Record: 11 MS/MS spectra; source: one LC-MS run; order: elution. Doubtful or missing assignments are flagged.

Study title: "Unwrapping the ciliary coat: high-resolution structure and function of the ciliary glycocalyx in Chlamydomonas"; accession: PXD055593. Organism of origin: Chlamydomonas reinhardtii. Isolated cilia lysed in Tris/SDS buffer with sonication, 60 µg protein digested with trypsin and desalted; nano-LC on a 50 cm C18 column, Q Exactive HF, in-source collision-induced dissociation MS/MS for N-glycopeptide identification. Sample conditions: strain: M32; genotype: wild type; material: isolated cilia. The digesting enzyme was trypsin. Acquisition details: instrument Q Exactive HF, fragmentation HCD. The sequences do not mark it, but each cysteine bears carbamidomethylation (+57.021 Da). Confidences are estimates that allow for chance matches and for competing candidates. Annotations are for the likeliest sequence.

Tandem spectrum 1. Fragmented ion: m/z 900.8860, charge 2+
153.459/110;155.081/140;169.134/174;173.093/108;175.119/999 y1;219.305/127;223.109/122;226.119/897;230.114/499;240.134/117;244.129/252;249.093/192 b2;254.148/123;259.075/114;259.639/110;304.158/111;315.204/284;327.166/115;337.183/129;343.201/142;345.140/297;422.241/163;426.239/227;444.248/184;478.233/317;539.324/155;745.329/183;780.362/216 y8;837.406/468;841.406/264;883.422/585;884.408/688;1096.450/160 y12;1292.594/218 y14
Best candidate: M[+15.9949]TMEPVGSGDGSEGAGFR
P(correct): 0.60
Competing matches: MTM[+15.9949]EPVGSGDGSEGAGFR (0.10)
The fragments leave the site open.

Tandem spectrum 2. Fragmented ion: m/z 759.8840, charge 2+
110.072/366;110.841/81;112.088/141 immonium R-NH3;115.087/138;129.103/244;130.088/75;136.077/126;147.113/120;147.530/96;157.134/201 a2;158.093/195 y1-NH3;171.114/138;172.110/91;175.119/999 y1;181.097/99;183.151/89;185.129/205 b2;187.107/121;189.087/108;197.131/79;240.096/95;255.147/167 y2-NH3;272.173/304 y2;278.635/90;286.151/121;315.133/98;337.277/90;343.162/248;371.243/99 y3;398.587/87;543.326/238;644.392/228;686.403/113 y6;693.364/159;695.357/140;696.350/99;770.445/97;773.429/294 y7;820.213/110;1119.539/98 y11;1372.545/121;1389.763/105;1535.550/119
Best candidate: LAAGSGSSDSPAFVPR
P(correct): 0.90
Elemental formula: C65H103N19O23
Precursor mass error: +4.0 ppm
Specificity: one end was not made by the enzyme
Residues the ladder does not order: L1-A2, A3-S5, G6-D9, P11-F13

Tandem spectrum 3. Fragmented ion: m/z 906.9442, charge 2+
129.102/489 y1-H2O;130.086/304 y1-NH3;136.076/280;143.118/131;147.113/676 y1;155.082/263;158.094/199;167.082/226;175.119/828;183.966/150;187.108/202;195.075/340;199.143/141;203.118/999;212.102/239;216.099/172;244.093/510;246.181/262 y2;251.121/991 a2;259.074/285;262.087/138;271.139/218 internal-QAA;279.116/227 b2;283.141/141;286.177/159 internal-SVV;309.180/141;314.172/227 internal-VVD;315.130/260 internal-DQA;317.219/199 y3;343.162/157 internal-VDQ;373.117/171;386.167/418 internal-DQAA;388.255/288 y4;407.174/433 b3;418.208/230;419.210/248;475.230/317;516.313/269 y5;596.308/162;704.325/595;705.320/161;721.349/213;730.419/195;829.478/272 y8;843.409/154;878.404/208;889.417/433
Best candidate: FMQM[+15.9949]NESVVVDQAAVK at M+1
P(correct): 0.95
Elemental formula: C77H126N20O26S2
From protein: Intraflagellar transport protein 80 (CHLRE_03g204150v5, A5Z0S9)
Residues the ladder does not order: F1-M2, M4-V8, V9-D11

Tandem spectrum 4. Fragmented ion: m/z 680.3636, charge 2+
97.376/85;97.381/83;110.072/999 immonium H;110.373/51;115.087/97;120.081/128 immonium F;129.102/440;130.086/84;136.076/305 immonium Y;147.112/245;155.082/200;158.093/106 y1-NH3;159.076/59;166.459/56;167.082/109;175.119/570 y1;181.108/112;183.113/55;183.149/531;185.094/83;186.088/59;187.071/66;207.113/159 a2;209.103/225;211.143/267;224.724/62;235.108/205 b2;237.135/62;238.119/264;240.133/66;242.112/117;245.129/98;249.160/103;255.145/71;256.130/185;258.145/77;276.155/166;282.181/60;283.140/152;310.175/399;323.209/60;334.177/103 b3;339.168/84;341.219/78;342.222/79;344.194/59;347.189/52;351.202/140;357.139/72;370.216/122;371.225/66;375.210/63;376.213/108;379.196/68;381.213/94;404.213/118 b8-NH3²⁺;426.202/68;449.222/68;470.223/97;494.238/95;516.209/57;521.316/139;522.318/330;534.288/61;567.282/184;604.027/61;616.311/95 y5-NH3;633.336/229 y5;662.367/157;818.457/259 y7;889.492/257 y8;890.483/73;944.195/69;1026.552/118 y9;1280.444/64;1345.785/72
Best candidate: YAVHAGKPFVDR
P(correct): 0.99
Elemental formula: C63H94N18O16
Precursor mass error: +2.3 ppm
From protein: Nucleoside diphosphate kinase (CHLRE_12g558700v5, A8JGW5)
Specificity: one end was not made by the enzyme
Residues the ladder does not order: Y1-A2, G6-K7, P8-D11

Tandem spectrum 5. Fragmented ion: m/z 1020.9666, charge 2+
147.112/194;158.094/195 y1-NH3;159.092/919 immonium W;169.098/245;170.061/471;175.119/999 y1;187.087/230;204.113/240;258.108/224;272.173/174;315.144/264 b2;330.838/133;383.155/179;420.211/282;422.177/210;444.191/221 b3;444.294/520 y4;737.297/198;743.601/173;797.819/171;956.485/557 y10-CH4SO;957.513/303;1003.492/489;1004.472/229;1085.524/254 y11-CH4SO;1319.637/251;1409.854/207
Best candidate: WQEAAAAYEAAGDM[+15.9949]DAVVR at M+1
P(correct): 0.55

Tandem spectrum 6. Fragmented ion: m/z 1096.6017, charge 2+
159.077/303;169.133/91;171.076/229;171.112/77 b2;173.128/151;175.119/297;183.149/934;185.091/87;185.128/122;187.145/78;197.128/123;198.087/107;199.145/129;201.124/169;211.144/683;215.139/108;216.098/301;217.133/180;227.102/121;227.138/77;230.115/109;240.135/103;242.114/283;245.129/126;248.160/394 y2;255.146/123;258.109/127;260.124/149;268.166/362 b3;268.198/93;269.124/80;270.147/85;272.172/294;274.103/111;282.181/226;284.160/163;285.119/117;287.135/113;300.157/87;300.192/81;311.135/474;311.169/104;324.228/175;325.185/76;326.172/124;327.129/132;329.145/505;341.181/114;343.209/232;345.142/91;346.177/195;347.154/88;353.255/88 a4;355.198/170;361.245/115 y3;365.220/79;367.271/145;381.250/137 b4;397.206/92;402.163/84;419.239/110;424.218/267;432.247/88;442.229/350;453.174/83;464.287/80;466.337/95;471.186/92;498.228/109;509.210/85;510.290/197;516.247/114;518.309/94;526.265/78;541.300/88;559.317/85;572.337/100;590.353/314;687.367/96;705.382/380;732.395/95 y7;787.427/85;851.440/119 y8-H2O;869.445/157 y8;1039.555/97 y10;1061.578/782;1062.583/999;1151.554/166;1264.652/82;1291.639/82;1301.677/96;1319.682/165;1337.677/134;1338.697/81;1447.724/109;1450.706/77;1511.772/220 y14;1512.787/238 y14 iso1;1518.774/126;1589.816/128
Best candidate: GLPILADPEVFGLHANADITK at M+1
P(correct): 0.60

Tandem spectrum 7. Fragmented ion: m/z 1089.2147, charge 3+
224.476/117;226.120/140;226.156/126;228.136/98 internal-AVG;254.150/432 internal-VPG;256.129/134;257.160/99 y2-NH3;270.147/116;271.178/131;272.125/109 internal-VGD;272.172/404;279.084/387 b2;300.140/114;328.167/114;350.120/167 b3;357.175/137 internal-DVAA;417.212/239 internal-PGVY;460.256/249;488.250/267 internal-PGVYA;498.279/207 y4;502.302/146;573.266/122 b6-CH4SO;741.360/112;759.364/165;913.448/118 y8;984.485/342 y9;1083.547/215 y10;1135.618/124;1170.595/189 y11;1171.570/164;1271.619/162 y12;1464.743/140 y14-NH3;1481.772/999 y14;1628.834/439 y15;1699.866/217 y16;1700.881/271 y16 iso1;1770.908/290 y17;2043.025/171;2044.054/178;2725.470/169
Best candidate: MM[+15.9949]ATSVPGVYAVGDVAAFPLTSVATGQESHVR at M+1
P(correct): 0.50
Competing matches: M[+15.9949]MATSVPGVYAVGDVAAFPLTSVATGQESHVR at M+1 (0.40)
The fragments leave the site open.
From protein: monodehydroascorbate reductase (NADH) (CHLRE_17g712100v5, A0A2K3CPN0)

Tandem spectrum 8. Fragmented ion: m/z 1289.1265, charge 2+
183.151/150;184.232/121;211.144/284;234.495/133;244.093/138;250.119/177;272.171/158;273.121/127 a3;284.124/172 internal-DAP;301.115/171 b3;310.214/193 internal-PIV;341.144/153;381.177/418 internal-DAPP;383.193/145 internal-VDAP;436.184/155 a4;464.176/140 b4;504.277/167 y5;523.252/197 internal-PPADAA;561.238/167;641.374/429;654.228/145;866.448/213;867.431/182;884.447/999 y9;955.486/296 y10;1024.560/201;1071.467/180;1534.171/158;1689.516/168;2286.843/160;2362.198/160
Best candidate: ADNYLENMPIVFVDAPPADAATNK at M+1
P(correct): 0.50
Competing matches: ADNYLEN[+0.9840]MPIVFVDAPPADAATNK (0.05)
A deamidated peptide is hard to tell from a heavier isotope of the unmodified one.

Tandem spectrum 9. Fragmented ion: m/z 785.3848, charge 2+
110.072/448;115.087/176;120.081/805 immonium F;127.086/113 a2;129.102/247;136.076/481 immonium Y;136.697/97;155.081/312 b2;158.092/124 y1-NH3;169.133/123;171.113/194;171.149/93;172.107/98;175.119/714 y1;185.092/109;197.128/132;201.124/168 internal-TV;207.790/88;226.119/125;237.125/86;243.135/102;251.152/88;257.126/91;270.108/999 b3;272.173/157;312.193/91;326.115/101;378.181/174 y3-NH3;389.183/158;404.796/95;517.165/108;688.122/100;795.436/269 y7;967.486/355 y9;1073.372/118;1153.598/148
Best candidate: PGDFSVGDTVSIYGR
P(correct): 0.90
Elemental formula: C69H104N18O24
Precursor mass error: +5.1 ppm
From protein: RIB72 protein (CHLRE_02g091700v5, Q8LKK4)
Specificity: one end was not made by the enzyme
Residues the ladder does not order: P1-G2, F4-V6, G7-D8, T9-G14

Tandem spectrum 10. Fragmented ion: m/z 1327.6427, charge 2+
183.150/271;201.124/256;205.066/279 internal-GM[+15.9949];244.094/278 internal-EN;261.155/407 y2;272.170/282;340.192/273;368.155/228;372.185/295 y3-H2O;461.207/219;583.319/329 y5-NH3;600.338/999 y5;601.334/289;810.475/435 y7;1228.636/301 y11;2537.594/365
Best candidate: ALGM[+15.9949]ESCVGIEYVPFSSPLPLENK at M+1
P(correct): 0.60

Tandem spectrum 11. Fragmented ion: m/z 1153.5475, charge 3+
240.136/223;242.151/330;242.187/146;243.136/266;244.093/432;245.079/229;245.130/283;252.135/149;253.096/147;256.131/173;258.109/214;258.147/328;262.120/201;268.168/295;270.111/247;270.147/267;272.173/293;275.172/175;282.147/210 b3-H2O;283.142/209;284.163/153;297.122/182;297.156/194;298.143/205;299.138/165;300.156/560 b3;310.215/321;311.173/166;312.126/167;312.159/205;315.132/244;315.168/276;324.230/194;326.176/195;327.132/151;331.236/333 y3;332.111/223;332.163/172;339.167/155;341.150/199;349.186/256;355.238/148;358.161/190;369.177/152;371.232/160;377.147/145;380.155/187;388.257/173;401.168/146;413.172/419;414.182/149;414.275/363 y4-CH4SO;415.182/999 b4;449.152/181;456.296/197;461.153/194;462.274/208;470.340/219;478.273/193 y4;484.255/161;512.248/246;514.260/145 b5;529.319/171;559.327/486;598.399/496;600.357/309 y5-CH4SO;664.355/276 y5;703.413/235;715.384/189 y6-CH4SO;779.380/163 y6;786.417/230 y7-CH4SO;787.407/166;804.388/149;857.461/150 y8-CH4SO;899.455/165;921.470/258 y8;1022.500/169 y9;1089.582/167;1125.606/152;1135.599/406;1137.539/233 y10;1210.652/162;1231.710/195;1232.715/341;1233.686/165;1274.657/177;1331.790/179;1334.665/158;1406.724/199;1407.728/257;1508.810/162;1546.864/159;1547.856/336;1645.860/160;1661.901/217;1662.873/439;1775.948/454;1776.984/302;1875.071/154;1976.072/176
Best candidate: DLADVDTDELKESLSNLAENFDTAADWM[+15.9949]LAK at M+2
P(correct): 0.75
Competing matches: DLADVDTDELKESLSN[+0.9840]LAENFDTAADWM[+15.9949]LAK at M+1 (0.10)
A deamidated peptide is hard to tell from a heavier isotope of the unmodified one.
From protein: Flagellar associated protein (CHLRE_14g614850v5, A0A2K3CXH6)